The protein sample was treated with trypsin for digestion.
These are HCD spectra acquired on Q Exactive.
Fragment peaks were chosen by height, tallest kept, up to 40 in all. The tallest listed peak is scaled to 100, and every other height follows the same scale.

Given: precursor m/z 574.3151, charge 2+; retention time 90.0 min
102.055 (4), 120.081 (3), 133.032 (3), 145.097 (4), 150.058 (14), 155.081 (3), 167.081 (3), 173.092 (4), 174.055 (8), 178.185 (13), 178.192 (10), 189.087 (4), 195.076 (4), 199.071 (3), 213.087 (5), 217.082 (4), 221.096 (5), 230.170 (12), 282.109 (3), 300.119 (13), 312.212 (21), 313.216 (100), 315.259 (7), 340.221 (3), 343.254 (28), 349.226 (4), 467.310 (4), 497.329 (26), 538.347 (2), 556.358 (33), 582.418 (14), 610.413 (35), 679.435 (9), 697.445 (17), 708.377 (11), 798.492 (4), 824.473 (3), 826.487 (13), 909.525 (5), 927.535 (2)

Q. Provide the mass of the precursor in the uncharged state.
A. Evaluating 2 × (m/z − 1.00728) gives 1146.616 Da.

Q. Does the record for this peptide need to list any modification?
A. Yes. On the peptide: a TMT 6/10/11-plex tag on the N-terminus.

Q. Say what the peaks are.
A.
- y1 +M, 150.058
- y2 +A, 221.096
- b1 +[TMT6plex]-L, 343.254
- b3 +PG, 497.329
- b4 +I, 610.413
- b5 +S, 697.445
- b6 +E, 826.487
- b7 +T, 927.535
- b5-H2O, 679.435
- b7-H2O, 909.525
- a1, 315.259
- a4, 582.418
- a6, 798.492
- imm E, 102.055
- intact tag, 230.170

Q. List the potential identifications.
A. [TMT6plex]-LPGISETAM
Certainty: high, 99%

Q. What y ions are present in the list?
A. y1 and y2.